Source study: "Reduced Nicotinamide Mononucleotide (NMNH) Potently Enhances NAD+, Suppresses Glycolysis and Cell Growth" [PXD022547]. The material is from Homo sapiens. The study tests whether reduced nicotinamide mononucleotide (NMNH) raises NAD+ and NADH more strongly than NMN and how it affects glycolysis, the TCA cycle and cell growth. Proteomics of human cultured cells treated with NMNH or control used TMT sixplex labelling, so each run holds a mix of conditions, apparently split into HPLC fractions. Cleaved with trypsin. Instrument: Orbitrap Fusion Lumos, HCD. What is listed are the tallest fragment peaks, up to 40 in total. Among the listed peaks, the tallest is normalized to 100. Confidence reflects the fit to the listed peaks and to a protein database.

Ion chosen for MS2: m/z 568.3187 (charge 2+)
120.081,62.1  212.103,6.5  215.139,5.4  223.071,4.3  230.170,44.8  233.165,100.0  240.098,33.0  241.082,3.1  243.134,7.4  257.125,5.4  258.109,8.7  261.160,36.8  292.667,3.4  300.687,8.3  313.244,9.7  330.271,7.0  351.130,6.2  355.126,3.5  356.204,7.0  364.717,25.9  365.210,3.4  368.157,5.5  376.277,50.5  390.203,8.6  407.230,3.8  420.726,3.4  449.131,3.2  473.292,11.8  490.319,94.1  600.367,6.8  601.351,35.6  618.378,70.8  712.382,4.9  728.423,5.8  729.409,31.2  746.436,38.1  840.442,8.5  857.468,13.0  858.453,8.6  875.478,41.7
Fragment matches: 376.277 y1 +K[+229.1629], 490.319 y2 +N, 618.378 y3 +Q, 746.436 y4 +Q, 875.478 y5 +E, 261.160 b2 +FL, 390.203 b3 +E, 473.292 y2-NH3, 600.367 y3-H2O, 601.351 y3-NH3, 728.423 y4-H2O, 729.409 y4-NH3, 365.210 y4-NH3^2, 857.468 y5-H2O, 858.453 y5-NH3, 233.165 a2, 215.139 internal LE-CO, 240.098 internal EQ-H2O, 243.134 internal LE, 257.125 internal QQ, 258.109 internal EQ, 120.081 Imm-F, 230.170 whole tag
Rank 1: FLEQQNK[+229.1629], 99%
Modifications: a TMT 6/10/11-plex tag on K7; Chemical formula: C48[13C]4H83N12[15N]O15; Precursor error: -0.7 ppm; Matched intensity: 86%; Bonds covered: 5 of 6; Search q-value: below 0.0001; Neutral mass: 1134.623 Da; Order not shown by the fragments: F1-L2